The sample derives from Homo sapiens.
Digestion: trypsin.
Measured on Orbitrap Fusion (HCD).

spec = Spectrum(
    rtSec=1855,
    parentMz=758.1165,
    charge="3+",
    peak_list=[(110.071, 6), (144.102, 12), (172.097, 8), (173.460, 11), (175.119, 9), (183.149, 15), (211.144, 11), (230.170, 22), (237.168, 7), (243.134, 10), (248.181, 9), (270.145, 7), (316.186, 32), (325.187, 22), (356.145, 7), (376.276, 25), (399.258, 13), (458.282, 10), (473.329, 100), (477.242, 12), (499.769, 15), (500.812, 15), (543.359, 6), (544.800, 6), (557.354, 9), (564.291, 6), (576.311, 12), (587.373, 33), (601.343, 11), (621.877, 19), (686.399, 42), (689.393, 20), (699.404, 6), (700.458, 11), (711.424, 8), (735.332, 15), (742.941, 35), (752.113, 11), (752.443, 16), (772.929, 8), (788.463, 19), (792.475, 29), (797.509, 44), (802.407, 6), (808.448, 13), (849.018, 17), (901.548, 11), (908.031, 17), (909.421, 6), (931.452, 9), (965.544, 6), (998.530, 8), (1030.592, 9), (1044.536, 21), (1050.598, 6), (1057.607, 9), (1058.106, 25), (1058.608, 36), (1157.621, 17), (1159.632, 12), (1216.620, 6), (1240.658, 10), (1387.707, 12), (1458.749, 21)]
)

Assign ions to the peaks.
y(1) (175.119), y(5) (477.242), y(6) (576.311), y(7) (689.393), y(8) (788.463), y(9) (901.548), y(10) (1030.592), y(11) (1159.632), y(15)²⁺ (908.031), y(16)²⁺ (965.544), b(2) (458.282), b(5)²⁺ (500.812), b(6)²⁺ (557.354), b(7)²⁺ (621.877), b(8)²⁺ (686.399), b(9)²⁺ (742.941), b(10)²⁺ (792.475), b(11)²⁺ (849.018), p-H2O³⁺ (752.113), p-NH3³⁺ (752.443), intact tag (230.170)

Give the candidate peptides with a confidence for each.
(tmt)-LDK(tmt)GQIQ(deam)EIVLVGGSTR (confidence 99%)

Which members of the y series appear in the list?
y1, y5, y6, y7, y8, y9, y10, y11, y15 and y16.